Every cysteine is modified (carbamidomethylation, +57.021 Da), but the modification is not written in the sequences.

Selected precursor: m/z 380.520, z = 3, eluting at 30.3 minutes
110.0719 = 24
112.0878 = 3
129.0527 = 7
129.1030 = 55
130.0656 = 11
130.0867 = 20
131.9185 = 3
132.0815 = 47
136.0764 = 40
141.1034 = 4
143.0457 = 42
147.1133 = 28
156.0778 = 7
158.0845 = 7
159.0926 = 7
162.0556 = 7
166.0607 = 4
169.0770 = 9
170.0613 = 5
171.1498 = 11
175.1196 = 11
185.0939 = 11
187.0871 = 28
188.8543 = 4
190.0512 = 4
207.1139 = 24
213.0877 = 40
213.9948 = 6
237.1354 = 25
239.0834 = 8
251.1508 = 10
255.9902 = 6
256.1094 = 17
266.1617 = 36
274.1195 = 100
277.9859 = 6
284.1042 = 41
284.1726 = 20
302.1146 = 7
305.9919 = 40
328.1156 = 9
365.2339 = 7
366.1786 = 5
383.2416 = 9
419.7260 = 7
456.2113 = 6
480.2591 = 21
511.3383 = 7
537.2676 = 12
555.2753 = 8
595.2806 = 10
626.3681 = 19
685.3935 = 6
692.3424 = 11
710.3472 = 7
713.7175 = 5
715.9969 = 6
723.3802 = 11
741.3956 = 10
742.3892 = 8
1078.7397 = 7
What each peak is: 274.1195 -> a2; 129.1030 -> y1-H2O; 284.1042 -> b2-H2O; 266.1617 -> y2-H2O; 147.1133 -> y1; 110.0719 -> imm. H; 480.2591 -> DKVH internal; 284.1726 -> y2; 130.0867 -> y1-NH3; 626.3681 -> y5; 692.3424 -> PDDKVH internal; 723.3802 -> y6-H2O; 741.3956 -> y6; 383.2416 -> y3; 328.1156 -> PDD internal; 555.2753 -> PDDKV internal; 419.7260 -> y7^2+; 302.1146 -> b2; 511.3383 -> y4; 365.2339 -> y3-H2O; 159.0926 -> imm. W; 456.2113 -> PDDK internal
Sequence: DWPDDKVHK
Reliability: very likely, 90%
Formula: C51H74N14O16
Monoisotopic mass: 1138.5407 Da
Bonds covered: 7 of 8
Protein: Probable bifunctional dTTP/UTP pyrophosphatase/methyltransferase protein (ASMTL, O95671)
Position in protein: 529-537
Protein's organism: Homo sapiens

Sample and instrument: The sample is from Homo sapiens. Ion dissociation was performed by HCD.